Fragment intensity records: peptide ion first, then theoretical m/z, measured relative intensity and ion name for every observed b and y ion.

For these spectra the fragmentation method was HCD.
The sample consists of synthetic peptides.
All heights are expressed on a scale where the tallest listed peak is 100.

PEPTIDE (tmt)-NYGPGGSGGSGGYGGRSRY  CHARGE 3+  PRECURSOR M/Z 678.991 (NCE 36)
mz 564.298 intens 100 [b3]
mz 775.394 intens 28 [b6]
mz 507.276 intens 27 [b2]
mz 736.337 intens 26 [y16^2+]
mz 764.848 intens 26 [y17^2+]
mz 718.372 intens 19 [b5]
mz 344.213 intens 14 [b1]
mz 425.214 intens 13 [y3]
mz 862.426 intens 12 [b7]
mz 587.273 intens 11 [y12^2+]
mz 486.736 intens 9 [y9^2+]
mz 630.789 intens 9 [y13^2+]
mz 659.300 intens 8 [y14^2+]
mz 846.380 intens 8 [y18^2+]
mz 919.447 intens 8 [b8]
mz 976.469 intens 7 [b9]
mz 348.183 intens 6 [y6^2+]
mz 530.252 intens 6 [y10^2+]
mz 849.395 intens 6 [b17^2+]
mz 338.182 intens 5 [y2]
mz 558.763 intens 5 [y11^2+]
mz 805.879 intens 5 [b16^2+]
mz 1177.544 intens 5 [b12]
mz 429.714 intens 4 [y7^2+]
mz 458.225 intens 4 [y8^2+]
mz 687.811 intens 4 [y15^2+]
mz 695.358 intens 4 [y6]
mz 1063.501 intens 3 [b10]
mz 182.081 intens 2 [y1]
mz 319.672 intens 2 [y5^2+]
mz 972.465 intens 2 [y9]
mz 1120.522 intens 2 [b11]
mz 638.337 intens 1 [y5]
mz 1059.497 intens 1 [y10]
mz 1116.518 intens 1 [y11]
mz 1173.540 intens 1 [y12]

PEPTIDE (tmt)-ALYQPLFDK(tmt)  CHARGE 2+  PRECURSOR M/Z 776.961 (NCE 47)
mz 301.207 intens 100 [b1]
mz 414.291 intens 59 [b2]
mz 376.276 intens 38 [y1]
mz 577.355 intens 19 [b3]
mz 705.413 intens 9 [b4]
mz 491.303 intens 7 [y2]
mz 638.371 intens 7 [y3]
mz 848.508 intens 5 [y5]
mz 751.455 intens 2 [y4]

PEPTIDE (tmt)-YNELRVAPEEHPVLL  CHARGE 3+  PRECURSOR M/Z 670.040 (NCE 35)
mz 715.878 intens 100 [b10^2+]
mz 784.407 intens 47 [b11^2+]
mz 651.356 intens 25 [b9^2+]
mz 636.319 intens 10 [b3]
mz 245.186 intens 8 [y2]
mz 538.309 intens 6 [b7^2+]
mz 441.307 intens 5 [y4]
mz 453.256 intens 4 [b5^2+]
mz 1430.748 intens 3 [b10]
mz 393.234 intens 2 [b1]
mz 467.256 intens 2 [y8^2+]
mz 507.276 intens 2 [b2]
mz 502.790 intens 1 [b6^2+]
mz 586.835 intens 1 [b8^2+]
mz 749.403 intens 1 [b4]

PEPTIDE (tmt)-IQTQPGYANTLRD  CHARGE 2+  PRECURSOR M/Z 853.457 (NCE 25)
mz 786.938 intens 100 [b12^2+]
mz 700.419 intens 89 [b4]
mz 343.254 intens 69 [b1]
mz 1006.495 intens 67 [y9]
mz 471.313 intens 36 [b2]
mz 1363.660 intens 29 [y12]
mz 572.361 intens 20 [b3]
mz 1235.601 intens 16 [y11]
mz 1134.554 intens 12 [y10]
mz 1088.594 intens 9 [b8]
mz 689.358 intens 8 [y6]
mz 1017.557 intens 8 [b7]
mz 618.321 intens 7 [y5]
mz 290.146 intens 6 [y2]
mz 403.230 intens 6 [y3]
mz 504.278 intens 4 [y4]
mz 1202.637 intens 4 [b9]
mz 1416.768 intens 4 [b11]

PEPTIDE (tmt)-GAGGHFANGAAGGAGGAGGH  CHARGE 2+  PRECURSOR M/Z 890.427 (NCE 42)
mz 156.077 intens 100 [y1]
mz 609.331 intens 58 [b5]
mz 270.120 intens 36 [y3]
mz 472.272 intens 32 [b4]
mz 213.098 intens 30 [y2]
mz 756.399 intens 27 [b6]
mz 455.200 intens 22 [y6]
mz 941.479 intens 17 [b8]
mz 341.157 intens 15 [y4]
mz 535.272 intens 13 [b10^2+]
mz 398.178 intens 12 [y5]
mz 827.436 intens 12 [b7]
mz 998.501 intens 11 [b9]
mz 415.250 intens 10 [b3]
mz 1069.538 intens 10 [b10]
mz 287.192 intens 8 [b1]
mz 358.229 intens 7 [b2]
mz 640.280 intens 6 [y9]
mz 711.317 intens 6 [y10]
mz 526.237 intens 5 [y7]
mz 570.791 intens 5 [b11^2+]
mz 583.258 intens 4 [y8]
mz 839.375 intens 4 [y12]
mz 599.302 intens 3 [b12^2+]
mz 1254.618 intens 3 [b13]

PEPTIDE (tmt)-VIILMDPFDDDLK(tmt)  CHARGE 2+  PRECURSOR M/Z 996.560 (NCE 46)
mz 329.239 intens 100 [b1]
mz 442.323 intens 72 [b2]
mz 555.407 intens 32 [b3]
mz 489.360 intens 23 [y2]
mz 376.276 intens 20 [y1]
mz 668.491 intens 10 [b4]
mz 604.387 intens 7 [y3]
mz 719.414 intens 5 [y4]
mz 1078.562 intens 4 [y7]
mz 914.558 intens 3 [b6]
mz 834.441 intens 2 [y5]

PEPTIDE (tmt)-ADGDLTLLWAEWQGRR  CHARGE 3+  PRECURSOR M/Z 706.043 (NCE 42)
mz 588.283 intens 100 [b4]
mz 175.119 intens 55 [y1]
mz 802.414 intens 52 [b6]
mz 701.367 intens 40 [b5]
mz 915.498 intens 35 [b7]
mz 416.234 intens 27 [b2]
mz 702.379 intens 19 [y5]
mz 351.693 intens 16 [y5^2+]
mz 1028.583 intens 14 [b8]
mz 301.207 intens 13 [b1]
mz 764.923 intens 10 [y12^2+]
mz 850.947 intens 8 [y14^2+]
mz 516.300 intens 7 [y4]
mz 902.459 intens 7 [y7]
mz 473.256 intens 6 [b3]
mz 544.773 intens 6 [y8^2+]
mz 388.242 intens 5 [y3]
mz 451.733 intens 4 [y7^2+]
mz 831.422 intens 4 [y6]
mz 1088.538 intens 4 [y8]
mz 601.315 intens 3 [y9^2+]
mz 657.857 intens 3 [y10^2+]
mz 708.381 intens 3 [y11^2+]
mz 194.624 intens 2 [y3^2+]
mz 331.220 intens 2 [y2]
mz 1201.623 intens 2 [y9]
mz 258.654 intens 1 [y4^2+]